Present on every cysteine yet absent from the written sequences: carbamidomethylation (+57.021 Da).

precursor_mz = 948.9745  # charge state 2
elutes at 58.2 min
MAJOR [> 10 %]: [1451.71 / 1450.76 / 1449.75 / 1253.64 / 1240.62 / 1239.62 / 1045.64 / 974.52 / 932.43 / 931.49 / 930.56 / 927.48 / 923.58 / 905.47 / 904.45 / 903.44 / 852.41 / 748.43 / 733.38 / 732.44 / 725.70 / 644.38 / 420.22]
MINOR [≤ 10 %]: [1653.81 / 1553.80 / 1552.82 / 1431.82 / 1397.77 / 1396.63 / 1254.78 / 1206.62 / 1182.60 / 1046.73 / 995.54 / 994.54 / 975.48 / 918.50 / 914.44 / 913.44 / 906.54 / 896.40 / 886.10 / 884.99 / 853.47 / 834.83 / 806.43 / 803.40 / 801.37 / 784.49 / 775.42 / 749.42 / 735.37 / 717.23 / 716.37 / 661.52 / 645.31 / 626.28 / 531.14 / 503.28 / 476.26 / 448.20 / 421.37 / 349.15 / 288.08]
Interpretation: AGYGVPLGHAAGSDLGETPK
Conf.: 0.99
Runners-up: none found
Modifications: none
Calculated monoisotopic mass: 1895.9377 Da
Explained intensity: 62%
Cleavages seen: 13 of 19
Protein: Outer membrane protein beta-barrel domain-containing protein (MXAN_7317, Q1CVZ3)
Organism: Myxococcus xanthus
Observed mass: 1895.934 Da
Peak assignments:
b4 349.15
a5 420.22
b5 448.20
y6-H2O 626.28
y6 644.38
y6 iso1 645.31
y15-H2O^2 716.37
y15^2 725.70
y17^2 803.40
b9 852.41
b9 iso1 853.47
y18^2 884.99
y9 903.44
y19-H2O^2 904.45
y19^2 913.44
b10 923.58
y10 974.52
y10 iso1 975.48
b11 994.54
b11 iso1 995.54
y11 1045.64
y11 iso1 1046.73
y12 1182.60
y13 1239.62
y13 iso1 1240.62
b14 1253.64
b14 iso1 1254.78
y15-H2O 1431.82
y15 1449.75
y15 iso1 1450.76
b17 1552.82
b18 1653.81

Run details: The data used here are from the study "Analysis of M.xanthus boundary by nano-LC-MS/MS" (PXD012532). The material is from Myxococcus xanthus DK 1622. Experimental condition: strain: DK1622; material: colony cells from interaction zone; medium: CTT agar (1.5%); pairing: wild type with wild type (non-boundary); genotype: wild type. Protease: trypsin. MS2 spectra: CID, acquired on LTQ Orbitrap Velos. Fragment masses are of low resolution, good to about 0.5 m/z.